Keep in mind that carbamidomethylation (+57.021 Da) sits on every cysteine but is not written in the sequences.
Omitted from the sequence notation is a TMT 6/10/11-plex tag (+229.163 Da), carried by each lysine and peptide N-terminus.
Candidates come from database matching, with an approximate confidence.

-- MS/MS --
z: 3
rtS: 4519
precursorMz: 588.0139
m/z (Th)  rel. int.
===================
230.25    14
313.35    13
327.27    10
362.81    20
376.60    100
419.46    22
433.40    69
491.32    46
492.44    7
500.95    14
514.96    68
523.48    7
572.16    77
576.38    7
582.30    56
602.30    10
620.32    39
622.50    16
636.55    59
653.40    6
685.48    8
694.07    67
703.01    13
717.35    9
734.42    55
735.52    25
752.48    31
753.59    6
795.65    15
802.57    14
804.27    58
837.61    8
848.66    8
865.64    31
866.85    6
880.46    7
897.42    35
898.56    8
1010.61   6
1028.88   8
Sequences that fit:
#1 RGPLVIYNEDK (prob. 99%)
Modifications: only the fixed ones
Formula: C74[13C]8H134N18[15N]2O22
Theoretical neutral mass: 1761.0191 Da
Precursor mass error: +0.5 ppm
Bond coverage: 7 of 10
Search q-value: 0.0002
Taxon: Paratrimastix pyriformis
Neutral mass: 1761.020 Da
Order not shown by the fragments: R1-L4
Labelled peaks:
* 491.32 = y2
* 620.32 = y3
* 734.42 = y4
* 897.42 = y5
* 653.40 = b4
* 327.27 = b4^2+
* 752.48 = b5
* 376.60 = b5^2+
* 865.64 = b6
* 433.40 = b6^2+
* 514.96 = b7^2+
* 572.16 = b8^2+
* 636.55 = b9^2+
* 694.07 = b10^2+
* 602.30 = y3-H2O
* 717.35 = y4-NH3
* 880.46 = y5-NH3
* 523.48 = b3-NH3
* 837.61 = a6
* 582.30 = p-H2O^3+
* 492.44 = y2 isotope
* 735.52 = y4 isotope
* 753.59 = b5 isotope
* 898.56 = y5 isotope

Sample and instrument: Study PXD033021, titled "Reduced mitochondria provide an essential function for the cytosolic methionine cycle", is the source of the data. The sample under study is from Paratrimastix pyriformis. Recorded for this sample: material: cells; tmt channels: differential centrifugation subcellular fractions (LOPIT). Digestion protease: trypsin. Fragmentation: CID; instrument: Orbitrap Fusion. The fragment scans are low resolution (about ±0.5 m/z).